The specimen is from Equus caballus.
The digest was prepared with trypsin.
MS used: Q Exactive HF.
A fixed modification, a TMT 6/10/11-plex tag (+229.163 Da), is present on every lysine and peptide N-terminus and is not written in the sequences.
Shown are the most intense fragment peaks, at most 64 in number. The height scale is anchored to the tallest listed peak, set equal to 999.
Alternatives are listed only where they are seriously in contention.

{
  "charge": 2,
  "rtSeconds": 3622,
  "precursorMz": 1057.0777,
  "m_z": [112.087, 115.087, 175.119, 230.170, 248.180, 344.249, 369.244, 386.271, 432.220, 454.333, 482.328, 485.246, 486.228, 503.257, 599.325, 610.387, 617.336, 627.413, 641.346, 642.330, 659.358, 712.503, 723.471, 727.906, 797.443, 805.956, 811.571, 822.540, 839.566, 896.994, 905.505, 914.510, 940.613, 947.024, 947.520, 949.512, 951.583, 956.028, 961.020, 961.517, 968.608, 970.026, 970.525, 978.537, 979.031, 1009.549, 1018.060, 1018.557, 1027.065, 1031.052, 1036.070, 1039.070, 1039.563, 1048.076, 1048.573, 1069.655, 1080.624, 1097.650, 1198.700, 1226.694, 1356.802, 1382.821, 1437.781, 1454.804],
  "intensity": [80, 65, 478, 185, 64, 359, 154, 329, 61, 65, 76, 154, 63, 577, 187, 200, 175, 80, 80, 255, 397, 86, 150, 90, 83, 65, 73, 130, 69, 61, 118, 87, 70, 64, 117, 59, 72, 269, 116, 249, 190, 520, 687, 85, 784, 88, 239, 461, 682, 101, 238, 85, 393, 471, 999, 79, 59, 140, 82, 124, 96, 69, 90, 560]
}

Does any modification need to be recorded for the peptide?
No modifications to list.

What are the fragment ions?
112.087 -> immonium R-NH3, 175.119 -> y1, 230.170 -> cleaved tag, 386.271 -> b1, 432.220 -> y3, 482.328 -> b2-NH3, 485.246 -> y4-H2O, 486.228 -> y4-NH3, 503.257 -> y4, 610.387 -> b3-NH3, 627.413 -> b3, 641.346 -> y5-H2O, 642.330 -> y5-NH3, 659.358 -> y5, 723.471 -> b4-NH3, 727.906 -> b10^2, 797.443 -> b11-NH3^2, 805.956 -> b11^2, 811.571 -> a5, 822.540 -> b5-NH3, 839.566 -> b5, 896.994 -> b13-NH3^2, 905.505 -> b13^2, 940.613 -> a6, 951.583 -> b6-NH3, 961.020 -> b14-H2O^2, 961.517 -> b14-NH3^2, 968.608 -> b6, 970.026 -> b14^2, 970.525 -> b14^2 isotope, 1048.076 -> precursor-H2O^2, 1048.573 -> precursor-NH3^2, 1069.655 -> a7, 1080.624 -> b7-NH3, 1097.650 -> b7, 1198.700 -> a8, 1226.694 -> b8, 1437.781 -> b10-NH3, 1454.804 -> b10

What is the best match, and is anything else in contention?
RIQLVEEELDRAQER
Chance of being right: 0.99

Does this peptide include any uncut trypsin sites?
2 found, after R1 and R11.

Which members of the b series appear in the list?
b1, b3, b5, b6, b7, b8, b10, b11, b13 and b14.